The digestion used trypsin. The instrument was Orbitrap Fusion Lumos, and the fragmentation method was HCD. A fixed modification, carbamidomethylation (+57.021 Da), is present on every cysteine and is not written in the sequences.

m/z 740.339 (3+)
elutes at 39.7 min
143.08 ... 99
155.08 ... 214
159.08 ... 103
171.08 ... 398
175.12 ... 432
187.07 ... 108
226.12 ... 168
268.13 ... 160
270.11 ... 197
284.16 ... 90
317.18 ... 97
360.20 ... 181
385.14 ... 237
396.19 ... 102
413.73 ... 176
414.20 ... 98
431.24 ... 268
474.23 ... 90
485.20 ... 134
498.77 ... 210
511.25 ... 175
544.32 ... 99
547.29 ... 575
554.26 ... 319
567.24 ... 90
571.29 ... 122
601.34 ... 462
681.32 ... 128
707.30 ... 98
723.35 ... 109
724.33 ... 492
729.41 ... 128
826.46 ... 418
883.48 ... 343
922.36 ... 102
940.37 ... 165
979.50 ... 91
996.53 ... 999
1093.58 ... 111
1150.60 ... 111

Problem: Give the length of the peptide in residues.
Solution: It contains 24 residues.

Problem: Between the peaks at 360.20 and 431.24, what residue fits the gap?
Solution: Gap 71.04: alanine (A), residue mass 71.04.

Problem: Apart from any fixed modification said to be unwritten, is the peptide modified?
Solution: Yes. To report: oxidation on P15.

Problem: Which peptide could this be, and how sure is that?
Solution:
- GEPGDDGPSGAEGPP[Oxidation]GPQGLAGQR | 90%

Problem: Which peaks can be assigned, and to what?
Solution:
m/z 996.53: y10
m/z 547.29: y11^2+
m/z 601.34: y6
m/z 175.12: y1
m/z 826.46: y8
m/z 171.08: internal P[Oxidation]G
m/z 883.48: y9
m/z 431.24: y4
m/z 385.14: internal PGDD
m/z 155.08: internal PG
m/z 498.77: y10^2+
m/z 270.11: internal PGD
m/z 360.20: y3
m/z 413.73: y8^2+
m/z 226.12: internal PQ
m/z 940.37: b11
m/z 268.13: internal GPP[Oxidation]
m/z 729.41: y7
m/z 1093.58: y11
m/z 1150.60: y12
m/z 187.07: b2
m/z 159.08: a2
m/z 396.19: internal P[Oxidation]GPQ
m/z 922.36: b11-H2O
m/z 143.08: internal P[Oxidation]G-CO
m/z 544.32: y5
m/z 979.50: y10-NH3

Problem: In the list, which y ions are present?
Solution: y1, y3, y4, y5, y6, y7, y8, y9, y10, y11 and y12.

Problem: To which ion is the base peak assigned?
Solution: Assignment for m/z 996.53: y10, i.e. the last 10 residues (PGPQGLAGQR), charge 1+.

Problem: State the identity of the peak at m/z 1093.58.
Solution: The ion y11 gives the peak at m/z 1093.58; it corresponds to the last 11 residues (PPGPQGLAGQR), charge 1+.

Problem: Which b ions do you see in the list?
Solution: b2 and b11.